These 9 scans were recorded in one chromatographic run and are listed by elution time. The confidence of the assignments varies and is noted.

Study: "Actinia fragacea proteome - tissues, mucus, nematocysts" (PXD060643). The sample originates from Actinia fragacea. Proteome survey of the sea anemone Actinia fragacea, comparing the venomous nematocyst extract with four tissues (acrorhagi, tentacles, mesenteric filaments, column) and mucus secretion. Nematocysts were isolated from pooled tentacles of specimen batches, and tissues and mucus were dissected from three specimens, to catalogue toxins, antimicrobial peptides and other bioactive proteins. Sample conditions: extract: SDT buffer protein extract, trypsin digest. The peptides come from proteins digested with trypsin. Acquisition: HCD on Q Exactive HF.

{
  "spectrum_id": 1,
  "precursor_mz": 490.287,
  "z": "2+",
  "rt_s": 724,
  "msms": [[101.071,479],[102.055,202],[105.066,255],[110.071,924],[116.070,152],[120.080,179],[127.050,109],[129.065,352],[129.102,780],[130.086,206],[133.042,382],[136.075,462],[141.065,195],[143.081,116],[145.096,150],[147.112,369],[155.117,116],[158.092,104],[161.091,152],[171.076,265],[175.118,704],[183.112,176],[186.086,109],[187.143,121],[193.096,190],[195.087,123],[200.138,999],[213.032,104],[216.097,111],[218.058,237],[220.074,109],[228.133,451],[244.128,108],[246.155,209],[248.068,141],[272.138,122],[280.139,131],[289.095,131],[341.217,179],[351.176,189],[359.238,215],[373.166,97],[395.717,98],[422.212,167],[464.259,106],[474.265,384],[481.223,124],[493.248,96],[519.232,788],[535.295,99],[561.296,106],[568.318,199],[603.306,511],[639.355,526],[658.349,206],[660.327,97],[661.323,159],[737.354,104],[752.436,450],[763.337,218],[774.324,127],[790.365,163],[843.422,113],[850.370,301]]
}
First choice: NLIAAHAAAK (70%)
Measured neutral mass: 978.559 Da
Peak assignments: y1 147.112; y6 568.318; y7 639.355; y8 752.436; b2 228.133; b3 341.217; y1-H2O 129.102; y1-NH3 130.086; a2 200.138; int AAH 280.139; int AAHA 351.176; H immonium 110.071

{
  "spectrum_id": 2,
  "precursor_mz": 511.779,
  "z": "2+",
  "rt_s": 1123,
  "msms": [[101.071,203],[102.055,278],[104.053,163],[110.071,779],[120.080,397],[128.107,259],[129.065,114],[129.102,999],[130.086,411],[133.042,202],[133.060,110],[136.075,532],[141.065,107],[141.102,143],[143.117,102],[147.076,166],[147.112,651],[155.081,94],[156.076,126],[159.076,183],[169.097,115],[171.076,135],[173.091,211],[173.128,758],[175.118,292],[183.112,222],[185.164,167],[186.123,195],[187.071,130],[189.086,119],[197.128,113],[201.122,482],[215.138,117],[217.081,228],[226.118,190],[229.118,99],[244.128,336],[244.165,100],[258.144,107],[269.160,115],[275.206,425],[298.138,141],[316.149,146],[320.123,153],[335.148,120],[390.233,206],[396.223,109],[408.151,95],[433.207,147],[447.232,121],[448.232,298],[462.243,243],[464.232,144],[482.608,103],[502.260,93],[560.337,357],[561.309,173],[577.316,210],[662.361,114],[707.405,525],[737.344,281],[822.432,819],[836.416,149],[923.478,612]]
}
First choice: VTDFGIDKK (98%)
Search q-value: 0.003
Measured neutral mass: 1021.543 Da
Peak assignments: y1 147.112; y2 275.206; y3 390.233; y5 560.337; y6 707.405; y7 822.432; y8 923.478; y8²⁺ 462.243; b2 201.122; b3 316.149; y1-H2O 129.102; y1-NH3 130.086; b2-H2O 183.112; b3-H2O 298.138; a2 173.128; int DFG 320.123; int DFGI 433.207; F immonium 120.080

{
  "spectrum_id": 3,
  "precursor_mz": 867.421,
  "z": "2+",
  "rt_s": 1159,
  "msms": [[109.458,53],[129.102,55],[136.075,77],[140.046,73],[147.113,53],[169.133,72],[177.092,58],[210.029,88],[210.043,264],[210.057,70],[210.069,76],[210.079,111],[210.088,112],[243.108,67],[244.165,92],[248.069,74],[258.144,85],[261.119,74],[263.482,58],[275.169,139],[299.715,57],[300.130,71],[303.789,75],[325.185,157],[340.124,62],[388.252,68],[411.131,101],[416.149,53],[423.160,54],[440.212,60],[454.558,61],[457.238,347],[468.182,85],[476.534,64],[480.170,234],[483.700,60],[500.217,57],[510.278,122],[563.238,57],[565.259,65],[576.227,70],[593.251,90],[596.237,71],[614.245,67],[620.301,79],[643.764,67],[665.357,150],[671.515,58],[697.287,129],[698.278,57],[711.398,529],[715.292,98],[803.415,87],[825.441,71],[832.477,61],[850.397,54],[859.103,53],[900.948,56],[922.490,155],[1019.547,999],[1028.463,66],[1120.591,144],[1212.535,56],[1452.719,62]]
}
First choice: GGGQGEQTPPNPPATTPK (90%)
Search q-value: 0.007
Measured neutral mass: 1732.827 Da
Peak assignments: y1 147.113; y2 244.165; y7 711.398; y8 825.441; y9 922.490; y10 1019.547; y10²⁺ 510.278; y11 1120.591; b4 300.130; b7 614.245; b8 715.292; y1-H2O 129.102; b5-NH3 340.124; b6-H2O 468.182; b7-H2O 596.237; b8-H2O 697.287; b8-NH3 698.278; int GGQ 243.108

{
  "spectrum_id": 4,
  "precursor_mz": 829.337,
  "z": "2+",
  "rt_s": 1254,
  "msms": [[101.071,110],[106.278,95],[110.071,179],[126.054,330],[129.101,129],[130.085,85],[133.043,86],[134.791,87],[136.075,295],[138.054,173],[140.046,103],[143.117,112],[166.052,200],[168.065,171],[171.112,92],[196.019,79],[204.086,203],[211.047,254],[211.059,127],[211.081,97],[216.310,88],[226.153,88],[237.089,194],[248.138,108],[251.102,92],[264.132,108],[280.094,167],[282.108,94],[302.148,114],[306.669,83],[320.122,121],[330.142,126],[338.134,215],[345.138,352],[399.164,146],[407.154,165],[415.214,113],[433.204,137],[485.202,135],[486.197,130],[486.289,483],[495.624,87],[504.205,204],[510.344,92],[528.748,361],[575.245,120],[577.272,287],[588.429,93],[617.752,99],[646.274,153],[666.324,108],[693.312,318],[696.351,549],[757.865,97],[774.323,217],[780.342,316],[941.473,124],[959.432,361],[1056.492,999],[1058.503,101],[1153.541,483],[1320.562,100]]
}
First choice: no confident match
Measured neutral mass: 1656.659 Da

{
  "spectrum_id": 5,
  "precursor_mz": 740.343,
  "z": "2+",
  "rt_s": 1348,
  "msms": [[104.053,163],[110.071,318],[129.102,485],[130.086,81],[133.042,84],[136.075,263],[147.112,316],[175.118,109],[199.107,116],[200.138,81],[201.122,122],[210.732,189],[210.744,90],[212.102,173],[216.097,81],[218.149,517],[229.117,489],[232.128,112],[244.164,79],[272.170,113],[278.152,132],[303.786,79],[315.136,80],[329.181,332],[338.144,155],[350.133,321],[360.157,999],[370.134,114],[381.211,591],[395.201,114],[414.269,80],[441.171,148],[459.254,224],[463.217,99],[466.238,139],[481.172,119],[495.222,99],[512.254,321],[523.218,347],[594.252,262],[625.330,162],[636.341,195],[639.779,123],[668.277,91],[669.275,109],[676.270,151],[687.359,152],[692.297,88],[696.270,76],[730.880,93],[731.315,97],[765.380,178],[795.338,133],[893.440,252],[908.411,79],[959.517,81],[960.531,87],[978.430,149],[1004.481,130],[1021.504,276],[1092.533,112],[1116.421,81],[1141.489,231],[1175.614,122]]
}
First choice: ESGNAQQEGLAGYR (99%)
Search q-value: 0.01
Measured neutral mass: 1478.671 Da
Peak assignments: y1 175.118; y3 395.201; y4 466.238; y6 636.341; y7 765.380; y8 893.440; y9 1021.504; y10 1092.533; y9-NH3 1004.481; b4-H2O 370.134; b5-H2O 441.171; Y immonium 136.075

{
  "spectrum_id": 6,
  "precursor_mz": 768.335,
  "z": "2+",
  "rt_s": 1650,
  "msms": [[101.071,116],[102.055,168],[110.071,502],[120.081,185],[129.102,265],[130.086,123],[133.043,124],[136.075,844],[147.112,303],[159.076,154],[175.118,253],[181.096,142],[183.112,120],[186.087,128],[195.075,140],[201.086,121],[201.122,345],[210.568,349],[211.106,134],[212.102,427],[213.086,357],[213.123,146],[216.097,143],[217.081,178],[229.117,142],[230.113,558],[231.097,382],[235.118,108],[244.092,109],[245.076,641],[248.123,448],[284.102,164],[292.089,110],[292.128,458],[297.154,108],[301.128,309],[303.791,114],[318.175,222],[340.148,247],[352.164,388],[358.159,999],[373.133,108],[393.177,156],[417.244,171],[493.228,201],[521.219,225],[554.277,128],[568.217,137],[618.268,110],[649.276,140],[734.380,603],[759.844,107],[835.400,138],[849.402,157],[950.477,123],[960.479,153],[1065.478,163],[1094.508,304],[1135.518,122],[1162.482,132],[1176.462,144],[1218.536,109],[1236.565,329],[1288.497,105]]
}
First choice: no confident match
Measured neutral mass: 1534.655 Da

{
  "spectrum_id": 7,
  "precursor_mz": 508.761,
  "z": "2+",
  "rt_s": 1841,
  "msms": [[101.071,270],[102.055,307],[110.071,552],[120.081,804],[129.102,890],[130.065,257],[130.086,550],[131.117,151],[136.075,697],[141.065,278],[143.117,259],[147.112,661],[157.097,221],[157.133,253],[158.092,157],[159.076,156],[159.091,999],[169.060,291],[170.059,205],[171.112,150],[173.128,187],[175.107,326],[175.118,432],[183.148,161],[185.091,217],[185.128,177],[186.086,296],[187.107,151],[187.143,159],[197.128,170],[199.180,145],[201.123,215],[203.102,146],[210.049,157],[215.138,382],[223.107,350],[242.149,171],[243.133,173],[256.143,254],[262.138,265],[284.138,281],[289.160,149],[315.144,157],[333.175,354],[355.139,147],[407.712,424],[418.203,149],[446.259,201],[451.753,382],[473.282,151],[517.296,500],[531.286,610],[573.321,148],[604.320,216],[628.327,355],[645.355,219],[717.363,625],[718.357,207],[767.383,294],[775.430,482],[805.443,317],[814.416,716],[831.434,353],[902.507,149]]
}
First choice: ANWQALADK (99%)
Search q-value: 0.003
Measured neutral mass: 1015.507 Da
Peak assignments: y1 147.112; y2 262.138; y3 333.175; y4 446.259; y5 517.296; y6 645.355; y7 831.434; b2 186.086; y1-H2O 129.102; y1-NH3 130.086; y6-NH3 628.327; b2-NH3 169.060; b3-NH3 355.139; a2 158.092; Q immonium 101.071; W immonium 159.091

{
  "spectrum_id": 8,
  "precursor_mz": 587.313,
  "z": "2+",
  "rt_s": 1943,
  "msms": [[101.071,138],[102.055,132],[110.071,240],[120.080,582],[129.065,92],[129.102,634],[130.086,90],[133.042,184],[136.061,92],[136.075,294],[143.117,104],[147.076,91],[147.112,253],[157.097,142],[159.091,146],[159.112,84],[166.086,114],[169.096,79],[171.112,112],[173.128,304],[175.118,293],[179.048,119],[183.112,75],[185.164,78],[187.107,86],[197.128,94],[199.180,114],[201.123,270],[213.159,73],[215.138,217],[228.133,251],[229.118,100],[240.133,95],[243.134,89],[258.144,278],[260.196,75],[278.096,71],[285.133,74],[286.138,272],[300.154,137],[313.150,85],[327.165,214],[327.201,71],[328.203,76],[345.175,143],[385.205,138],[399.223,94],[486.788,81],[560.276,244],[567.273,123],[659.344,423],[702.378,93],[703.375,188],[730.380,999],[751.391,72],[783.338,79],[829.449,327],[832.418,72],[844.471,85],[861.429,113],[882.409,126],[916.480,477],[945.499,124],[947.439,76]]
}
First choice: unidentified
Measured neutral mass: 1172.611 Da

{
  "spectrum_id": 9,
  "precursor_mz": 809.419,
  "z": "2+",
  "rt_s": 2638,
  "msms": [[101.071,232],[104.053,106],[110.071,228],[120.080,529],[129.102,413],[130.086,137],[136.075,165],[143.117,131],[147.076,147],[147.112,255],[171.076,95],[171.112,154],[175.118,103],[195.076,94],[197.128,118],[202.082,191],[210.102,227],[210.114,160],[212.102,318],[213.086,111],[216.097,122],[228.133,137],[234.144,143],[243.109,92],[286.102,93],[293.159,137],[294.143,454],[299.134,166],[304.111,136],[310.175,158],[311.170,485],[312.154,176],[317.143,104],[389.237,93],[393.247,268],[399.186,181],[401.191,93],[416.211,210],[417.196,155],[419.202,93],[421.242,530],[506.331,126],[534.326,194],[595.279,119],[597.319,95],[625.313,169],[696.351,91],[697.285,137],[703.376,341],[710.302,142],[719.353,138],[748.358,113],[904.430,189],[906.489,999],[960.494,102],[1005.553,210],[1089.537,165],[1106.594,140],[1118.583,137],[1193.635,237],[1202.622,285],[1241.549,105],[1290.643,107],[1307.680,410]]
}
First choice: STQVIELQSQLDEK (85%)
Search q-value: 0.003
Measured neutral mass: 1616.823 Da
Peak assignments: y1 147.112; y6 719.353; y8 960.494; y9 1089.537; y10 1202.622; b3 317.143; b4 416.211; y1-H2O 129.102; y1-NH3 130.086; b2-H2O 171.076; b3-H2O 299.134; b4-NH3 399.186; Q immonium 101.071